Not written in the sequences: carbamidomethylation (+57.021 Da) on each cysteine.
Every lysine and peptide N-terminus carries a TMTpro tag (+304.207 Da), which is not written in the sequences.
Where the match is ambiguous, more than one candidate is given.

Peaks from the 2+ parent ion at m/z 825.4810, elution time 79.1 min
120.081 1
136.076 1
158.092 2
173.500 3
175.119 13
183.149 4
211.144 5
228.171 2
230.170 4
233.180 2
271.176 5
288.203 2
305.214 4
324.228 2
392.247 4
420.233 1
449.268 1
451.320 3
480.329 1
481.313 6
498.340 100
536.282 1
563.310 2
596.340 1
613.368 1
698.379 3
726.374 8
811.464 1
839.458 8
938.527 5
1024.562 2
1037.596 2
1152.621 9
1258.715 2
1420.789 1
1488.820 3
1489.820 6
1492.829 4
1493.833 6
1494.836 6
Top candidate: SGGGYIVVDPILR (firm)
Mods: only the fixed ones; Mass error: +0.1 ppm; Share of listed intensity explained: 82%; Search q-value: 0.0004; Protein's organism: Rattus norvegicus; Residues the ladder does not order: P10-I11
Assignments:
120.081 1 ?
136.076 1 immonium Y
158.092 2 y1-NH3
173.500 3 ?
175.119 13 y1
183.149 4 int PI-CO
211.144 5 int PI
228.171 2 ?
230.170 4 ?
233.180 2 ?
271.176 5 y2-NH3
288.203 2 y2
305.214 4 intact tag
324.228 2 int PIL
392.247 4 b1
420.233 1 ?
449.268 1 b2
451.320 3 ?
480.329 1 y4-H2O
481.313 6 y4-NH3
498.340 100 y4
536.282 1 ?
563.310 2 b4
596.340 1 y5-NH3
613.368 1 y5
698.379 3 a5
726.374 8 b5
811.464 1 a6
839.458 8 b6
938.527 5 b7
1024.562 2 ?
1037.596 2 b8
1152.621 9 b9
1258.715 2 y12
1420.789 1 ?
1488.820 3 ?
1489.820 6 ?
1492.829 4 ?
1493.833 6 ?
1494.836 6 ?

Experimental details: The material is from Rattus norvegicus. Conditions of this sample: material: whole brain. Protease for the digest: trypsin. Instrument: Orbitrap Fusion, HCD.